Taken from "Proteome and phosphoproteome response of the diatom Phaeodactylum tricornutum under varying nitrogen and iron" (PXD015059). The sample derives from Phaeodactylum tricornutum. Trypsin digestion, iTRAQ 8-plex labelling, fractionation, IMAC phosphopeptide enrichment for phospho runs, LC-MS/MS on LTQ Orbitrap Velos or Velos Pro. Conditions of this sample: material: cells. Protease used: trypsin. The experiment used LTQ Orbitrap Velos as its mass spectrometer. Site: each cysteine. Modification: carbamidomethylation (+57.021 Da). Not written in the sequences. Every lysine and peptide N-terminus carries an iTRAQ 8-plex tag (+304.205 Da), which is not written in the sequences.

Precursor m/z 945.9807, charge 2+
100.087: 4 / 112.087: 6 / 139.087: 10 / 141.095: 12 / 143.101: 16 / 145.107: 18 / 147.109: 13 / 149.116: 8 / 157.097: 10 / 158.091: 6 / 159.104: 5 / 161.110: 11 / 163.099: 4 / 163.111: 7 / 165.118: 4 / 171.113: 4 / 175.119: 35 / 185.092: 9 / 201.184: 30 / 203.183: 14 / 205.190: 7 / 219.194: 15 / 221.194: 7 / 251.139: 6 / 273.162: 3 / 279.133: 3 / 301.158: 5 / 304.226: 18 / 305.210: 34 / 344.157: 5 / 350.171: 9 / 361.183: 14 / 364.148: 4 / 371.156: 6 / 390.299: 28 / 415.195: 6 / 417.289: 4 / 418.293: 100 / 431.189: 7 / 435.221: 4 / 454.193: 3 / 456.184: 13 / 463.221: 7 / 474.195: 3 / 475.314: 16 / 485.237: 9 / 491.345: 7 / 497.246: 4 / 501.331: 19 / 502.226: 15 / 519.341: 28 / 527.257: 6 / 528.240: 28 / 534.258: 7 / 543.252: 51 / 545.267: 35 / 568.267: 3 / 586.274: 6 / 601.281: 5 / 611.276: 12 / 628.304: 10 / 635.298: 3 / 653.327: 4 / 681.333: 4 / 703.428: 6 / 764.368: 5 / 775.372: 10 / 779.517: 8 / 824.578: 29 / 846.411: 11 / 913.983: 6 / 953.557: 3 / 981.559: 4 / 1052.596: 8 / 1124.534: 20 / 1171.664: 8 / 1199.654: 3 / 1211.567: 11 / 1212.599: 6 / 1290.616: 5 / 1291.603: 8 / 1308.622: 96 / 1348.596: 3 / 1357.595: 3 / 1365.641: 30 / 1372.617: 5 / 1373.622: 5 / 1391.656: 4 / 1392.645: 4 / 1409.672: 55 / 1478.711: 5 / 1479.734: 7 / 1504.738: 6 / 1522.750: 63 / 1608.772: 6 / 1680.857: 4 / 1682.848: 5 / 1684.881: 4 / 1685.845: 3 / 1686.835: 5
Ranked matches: {"ITP[Oxidation]SYVAFM[Oxidation]PSGER": "35%", "other": "65%"}
Measured neutral mass: 1889.947 Da
Annotated peaks:
m/z 175.119: y1
m/z 361.183: y3
m/z 545.267: y5
m/z 1372.617: y12
m/z 418.293: b1
m/z 519.341: b2
m/z 981.559: b6
m/z 1052.596: b7
m/z 1199.654: b8
m/z 158.091: y1-NH3
m/z 344.157: y3-NH3
m/z 431.189: y4-NH3
m/z 527.257: y5-H2O
m/z 528.240: y5-NH3
m/z 628.304: y6-CH4SO
m/z 775.372: y7-CH4SO
m/z 846.411: y8-CH4SO
m/z 1308.622: y12-CH4SO
m/z 1409.672: y13-CH4SO
m/z 501.331: b2-H2O
m/z 390.299: a1
m/z 491.345: a2
m/z 953.557: a6
m/z 1171.664: a8
m/z 913.983: precursor-CH4SO^2
m/z 350.171: SYV internal
m/z 364.148: P[Oxidation]SY internal
m/z 371.156: PSGE internal
m/z 463.221: P[Oxidation]SYV internal
m/z 534.258: P[Oxidation]SYVA internal
m/z 112.087: Imm-R-NH3
m/z 305.210: cleaved tag
m/z 1373.622: y12 iso1